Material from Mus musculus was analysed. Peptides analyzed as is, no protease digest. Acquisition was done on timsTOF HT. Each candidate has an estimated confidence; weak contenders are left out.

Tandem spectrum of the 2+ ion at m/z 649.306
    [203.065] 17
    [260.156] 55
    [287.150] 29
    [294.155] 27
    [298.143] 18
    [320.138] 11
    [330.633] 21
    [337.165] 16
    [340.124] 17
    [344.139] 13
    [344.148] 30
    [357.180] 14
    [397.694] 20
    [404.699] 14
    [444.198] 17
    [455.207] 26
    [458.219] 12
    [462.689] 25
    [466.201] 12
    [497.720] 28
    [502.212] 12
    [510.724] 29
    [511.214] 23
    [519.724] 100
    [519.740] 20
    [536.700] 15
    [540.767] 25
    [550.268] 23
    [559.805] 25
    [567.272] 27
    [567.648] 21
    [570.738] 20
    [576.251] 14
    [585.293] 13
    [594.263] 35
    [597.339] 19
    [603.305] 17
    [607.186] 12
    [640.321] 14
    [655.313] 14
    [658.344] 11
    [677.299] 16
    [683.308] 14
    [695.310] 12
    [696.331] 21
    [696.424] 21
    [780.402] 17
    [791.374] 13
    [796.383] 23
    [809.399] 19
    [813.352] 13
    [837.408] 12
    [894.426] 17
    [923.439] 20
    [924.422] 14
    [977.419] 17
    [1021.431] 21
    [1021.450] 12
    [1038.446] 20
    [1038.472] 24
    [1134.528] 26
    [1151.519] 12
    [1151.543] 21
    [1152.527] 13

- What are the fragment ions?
  m/z 260.156: y2
m/z 320.138: b3-H2O
m/z 357.180: y3-H2O
m/z 404.699: b7^2
m/z 466.201: b4
m/z 510.724: b9-H2O^2
m/z 511.214: b9-NH3^2
m/z 519.724: b9^2
m/z 567.272: b10-H2O^2
m/z 576.251: b5-H2O
m/z 585.293: y5-H2O
m/z 594.263: b5
m/z 603.305: y5
m/z 677.299: b6-H2O
m/z 695.310: b6
m/z 791.374: b7-NH3
m/z 923.439: b8
m/z 1021.431: b9-NH3
m/z 1038.446: b9
m/z 1134.528: b10-NH3
m/z 1151.543: b10

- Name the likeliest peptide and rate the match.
  EAHQQTLDDLQ - 99%

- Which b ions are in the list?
  b4, b5, b6, b7, b8, b9 and b10.